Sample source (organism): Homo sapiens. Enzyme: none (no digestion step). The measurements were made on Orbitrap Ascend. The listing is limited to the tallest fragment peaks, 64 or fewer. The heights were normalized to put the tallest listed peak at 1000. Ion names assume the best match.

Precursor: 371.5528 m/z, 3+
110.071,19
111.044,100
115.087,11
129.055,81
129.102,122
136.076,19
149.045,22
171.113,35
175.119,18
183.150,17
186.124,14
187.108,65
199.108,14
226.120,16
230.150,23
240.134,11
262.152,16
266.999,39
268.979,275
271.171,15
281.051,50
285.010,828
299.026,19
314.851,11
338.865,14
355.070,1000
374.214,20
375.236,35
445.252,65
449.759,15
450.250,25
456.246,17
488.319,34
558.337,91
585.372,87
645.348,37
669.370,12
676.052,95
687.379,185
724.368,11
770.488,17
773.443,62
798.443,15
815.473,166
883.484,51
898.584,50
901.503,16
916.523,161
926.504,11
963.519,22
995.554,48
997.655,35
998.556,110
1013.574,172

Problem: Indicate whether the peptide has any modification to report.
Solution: No, there is none to report.

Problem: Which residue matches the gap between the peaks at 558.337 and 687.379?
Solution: The match is glutamate (E): gap 129.042, residue mass 129.043.

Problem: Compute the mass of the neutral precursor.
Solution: With 1.00728 as the proton mass, (m/z − 1.00728) × 3 = 1111.637 Da.

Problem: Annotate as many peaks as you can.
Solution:
374.214  y3+
445.252  y4+
449.759  y8-H2O++
450.250  y8-NH3++
456.246  internal PTKE
558.337  y5+
669.370  y6-H2O+
687.379  y6+
798.443  y7-NH3+
815.473  y7+
916.523  y8+
1013.574  y9+

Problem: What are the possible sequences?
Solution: VPTKELARQA
Reliability: 99%
Lower-ranked matches: none found
Probable co-eluting peptide: DVKGKPLISR/3 at m/z 371.56, with y1+ 175.119, y2+ 262.152, y3+ 375.236, y4+ 488.319, y5+ 585.372, y7+ 770.488, y8+ 898.584, y9+ 997.655